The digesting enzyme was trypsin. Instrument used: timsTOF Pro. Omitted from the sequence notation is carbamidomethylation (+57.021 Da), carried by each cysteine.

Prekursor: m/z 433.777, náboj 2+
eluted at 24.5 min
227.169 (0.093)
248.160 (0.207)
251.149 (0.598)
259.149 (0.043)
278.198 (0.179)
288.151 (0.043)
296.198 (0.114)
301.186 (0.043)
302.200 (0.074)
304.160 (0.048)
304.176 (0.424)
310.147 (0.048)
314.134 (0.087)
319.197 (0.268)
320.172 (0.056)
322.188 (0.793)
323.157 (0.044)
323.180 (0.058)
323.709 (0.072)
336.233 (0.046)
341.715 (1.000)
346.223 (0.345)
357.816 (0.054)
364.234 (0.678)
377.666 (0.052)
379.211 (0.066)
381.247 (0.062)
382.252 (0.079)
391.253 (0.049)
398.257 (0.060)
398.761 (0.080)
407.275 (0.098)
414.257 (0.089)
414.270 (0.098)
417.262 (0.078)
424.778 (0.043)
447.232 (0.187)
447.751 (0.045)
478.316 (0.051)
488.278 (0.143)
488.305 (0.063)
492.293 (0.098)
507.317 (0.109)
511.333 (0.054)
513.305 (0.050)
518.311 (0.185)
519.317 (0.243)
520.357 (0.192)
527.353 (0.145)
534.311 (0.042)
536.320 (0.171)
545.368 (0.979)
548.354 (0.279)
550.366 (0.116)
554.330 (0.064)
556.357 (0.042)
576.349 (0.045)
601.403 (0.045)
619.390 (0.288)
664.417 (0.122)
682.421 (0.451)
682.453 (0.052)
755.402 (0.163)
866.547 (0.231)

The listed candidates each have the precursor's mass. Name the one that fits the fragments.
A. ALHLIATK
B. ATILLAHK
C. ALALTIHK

(A)

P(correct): 0.99
Fragment ions:
- 341.715: y6^2
- 545.368: y5
- 322.188: b3
- 364.234: internal LHL
- 251.149: internal LH
- 682.421: y6
- 304.176: b3-H2O
- 619.390: b6
- 548.354: b5
- 319.197: y3
- 866.547: parent
- 248.160: y2
- 520.357: a5
- 527.353: y5-H2O
- 664.417: y6-H2O
- 414.270: y4-H2O
- 417.262: b4-H2O
- 398.257: y7^2
- 301.186: y3-H2O